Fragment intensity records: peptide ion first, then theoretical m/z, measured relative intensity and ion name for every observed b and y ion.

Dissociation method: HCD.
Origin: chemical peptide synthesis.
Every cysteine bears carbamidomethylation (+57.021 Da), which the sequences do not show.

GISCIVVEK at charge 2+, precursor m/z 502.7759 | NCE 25
(147.113, 41) = y1
(171.113, 253) = b2
(258.145, 75) = b3
(276.155, 58) = y2
(374.207, 26) = y6^2
(375.224, 92) = y3
(417.723, 328) = y7^2
(418.175, 8) = b4
(474.292, 103) = y4
(531.260, 11) = b5
(587.376, 160) = y5
(630.328, 17) = b6
(729.396, 11) = b7
(747.407, 144) = y6
(834.439, 999) = y7
(858.439, 9) = b8

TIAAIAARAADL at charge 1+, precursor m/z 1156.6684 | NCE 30
(215.139, 19) = b2
(286.176, 37) = b3
(357.213, 143) = b4
(470.297, 63) = b5
(541.334, 48) = b6
(545.304, 23) = y5
(687.378, 24) = y7
(768.473, 118) = b8
(839.510, 29) = b9
(910.547, 61) = b10
(1025.574, 999) = b11

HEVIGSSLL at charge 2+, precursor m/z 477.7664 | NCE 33
(132.102, 999) = y1
(240.134, 95) = b4^2
(245.186, 288) = y2
(267.109, 679) = b2
(268.645, 133) = b5^2
(366.177, 839) = b3
(479.261, 761) = b4
(536.283, 439) = b5
(623.315, 290) = b6
(710.347, 890) = b7
(823.431, 140) = b8

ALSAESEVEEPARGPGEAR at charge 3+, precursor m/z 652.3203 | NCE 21
(175.119, 4) = y1
(185.128, 256) = b2
(246.156, 21) = y2
(272.160, 79) = b3
(343.198, 33) = b4
(371.701, 3) = y7^2
(407.220, 4) = y8^2
(455.746, 54) = y9^2
(472.240, 55) = b5
(520.268, 56) = y10^2
(529.273, 3) = y5
(559.272, 19) = b6
(584.789, 111) = y11^2
(586.294, 8) = y6
(634.323, 177) = y12^2
(685.333, 7) = b13^2
(688.315, 18) = b7
(698.844, 108) = y13^2
(742.360, 394) = y14^2
(787.383, 12) = b8
(806.882, 307) = y15^2
(842.400, 201) = y16^2
(855.402, 4) = b17^2
(885.916, 999) = y17^2
(916.426, 12) = b9
(942.458, 5) = y18^2
(1045.468, 6) = b10